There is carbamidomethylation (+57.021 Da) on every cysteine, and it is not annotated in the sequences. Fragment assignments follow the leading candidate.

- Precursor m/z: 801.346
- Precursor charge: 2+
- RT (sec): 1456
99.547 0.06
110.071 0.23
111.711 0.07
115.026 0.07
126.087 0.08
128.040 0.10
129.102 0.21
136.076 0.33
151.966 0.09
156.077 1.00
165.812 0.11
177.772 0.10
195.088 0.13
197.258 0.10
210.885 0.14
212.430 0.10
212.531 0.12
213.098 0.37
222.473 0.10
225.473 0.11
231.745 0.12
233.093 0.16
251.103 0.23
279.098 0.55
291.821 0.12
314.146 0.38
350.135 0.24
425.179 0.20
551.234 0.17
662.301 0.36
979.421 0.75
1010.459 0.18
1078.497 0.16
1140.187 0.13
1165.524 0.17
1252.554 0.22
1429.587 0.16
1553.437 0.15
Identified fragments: imm. H = 110.071; imm. Y = 136.076; y1 = 156.077; y2-H2O = 195.088; y2 = 213.098; a2 = 251.103; b2 = 279.098; y3 = 314.146; b3 = 350.135; y4-H2O = 425.179; y13++ = 662.301; y9 = 979.421; y10 = 1078.497; y11 = 1165.524; y12 = 1252.554; b14-NH3 = 1429.587
Plausible peptides: {"YDASSVGNHDIETGH": "99%"}
Mods: none | Share of listed intensity explained: 68% | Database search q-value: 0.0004 | Observed mass: 1600.677 Da | Peptide ends: one end was not made by the enzyme

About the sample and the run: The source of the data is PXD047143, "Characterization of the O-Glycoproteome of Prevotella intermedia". organism=Prevotella intermedia ATCC 25611 = DSM 20706. Sample details: strain: ATCC 25611. The enzyme used for digestion was trypsin. These spectra were measured on Orbitrap Fusion Lumos.